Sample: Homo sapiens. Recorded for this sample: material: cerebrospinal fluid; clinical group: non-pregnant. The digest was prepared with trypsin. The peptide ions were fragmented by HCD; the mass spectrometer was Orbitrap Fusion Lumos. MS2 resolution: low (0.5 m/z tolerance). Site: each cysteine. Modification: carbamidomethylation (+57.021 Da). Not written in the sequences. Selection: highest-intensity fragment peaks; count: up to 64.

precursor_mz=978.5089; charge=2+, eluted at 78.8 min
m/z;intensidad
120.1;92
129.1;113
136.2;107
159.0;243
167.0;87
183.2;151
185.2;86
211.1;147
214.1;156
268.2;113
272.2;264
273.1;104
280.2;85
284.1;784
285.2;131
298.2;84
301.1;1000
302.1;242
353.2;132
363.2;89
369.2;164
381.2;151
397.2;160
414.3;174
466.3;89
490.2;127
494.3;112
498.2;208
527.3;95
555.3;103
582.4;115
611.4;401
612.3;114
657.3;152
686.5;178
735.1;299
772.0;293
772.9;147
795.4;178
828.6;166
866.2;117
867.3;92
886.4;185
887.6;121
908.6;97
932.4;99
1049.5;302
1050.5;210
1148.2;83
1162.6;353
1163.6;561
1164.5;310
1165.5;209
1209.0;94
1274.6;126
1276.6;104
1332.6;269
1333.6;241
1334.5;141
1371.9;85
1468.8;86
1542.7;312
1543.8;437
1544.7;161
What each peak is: [(272.2, "y2 +PR"), (498.2, "y4 +PE"), (611.4, "y5 +L"), (886.4, "y7 +CD"), (1049.5, "y8 +Y"), (1162.6, "y9 +L"), (1332.6, "y11 +GL"), (1542.7, "y13 +PI"), (772.0, "y13++"), (828.6, "y14++ +I"), (301.1, "b2 +WN"), (414.3, "b3 +I"), (284.1, "b2-NH3"), (397.2, "b3-NH3"), (494.3, "b4-NH3"), (136.2, "Imm-Y"), (612.3, "y5 isotope"), (887.6, "y7 isotope"), (1050.5, "y8 isotope"), (1333.6, "y11 isotope")]
Sequence: WNIPIGLLYCDLPEPR
Probability correct: 99%
Could also be: none close
Modified residues: only the fixed ones
Error: +2.9 ppm
Share of listed intensity explained: 46%
Bond coverage: 9 of 15
Protein match: Serotransferrin (TF, P02787)
Location: 147-162
Organism: Homo sapiens
Precursor neutral mass: 1955.003 Da